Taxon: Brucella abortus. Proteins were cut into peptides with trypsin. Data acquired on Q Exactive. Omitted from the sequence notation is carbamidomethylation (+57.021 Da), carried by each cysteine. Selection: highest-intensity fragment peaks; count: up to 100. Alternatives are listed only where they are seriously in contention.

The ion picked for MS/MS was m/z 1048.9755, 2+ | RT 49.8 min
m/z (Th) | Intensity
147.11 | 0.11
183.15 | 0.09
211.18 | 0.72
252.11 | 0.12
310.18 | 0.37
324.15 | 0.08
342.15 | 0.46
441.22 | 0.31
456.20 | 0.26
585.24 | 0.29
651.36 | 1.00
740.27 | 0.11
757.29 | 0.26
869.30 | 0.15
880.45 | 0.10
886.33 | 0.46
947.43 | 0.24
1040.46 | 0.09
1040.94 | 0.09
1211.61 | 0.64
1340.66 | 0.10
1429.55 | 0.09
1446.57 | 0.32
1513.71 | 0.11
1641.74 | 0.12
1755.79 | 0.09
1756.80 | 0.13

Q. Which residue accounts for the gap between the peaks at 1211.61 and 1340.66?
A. The gap is 129.05, which matches glutamate (E), residue mass 129.04.

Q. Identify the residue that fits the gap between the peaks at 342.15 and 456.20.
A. The peaks are 114.05 apart, matching asparagine (N) with residue mass 114.04.

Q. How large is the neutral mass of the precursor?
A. 2095.936 Da [(m/z − 1.00728) × 2].

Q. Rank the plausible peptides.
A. FGHNEGDEPSFTQPLMYK
Probability correct: 99%

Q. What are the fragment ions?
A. y1 147.11; internal-HN 252.11; y2 310.18; b3-H2O 324.15; b3 342.15; y3 441.22; b4 456.20; b5 585.24; y5 651.36; b7-NH3 740.27; b7 757.29; b8-NH3 869.30; y7 880.45; b8 886.33; precursor-NH3++ 1040.46; y10 1211.61; y11 1340.66; b13-NH3 1429.55; b13 1446.57; y14 1641.74; y15 1755.79; y15 iso1 1756.80

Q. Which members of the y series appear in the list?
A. y1, y2, y3, y5, y7, y10, y11, y14 and y15.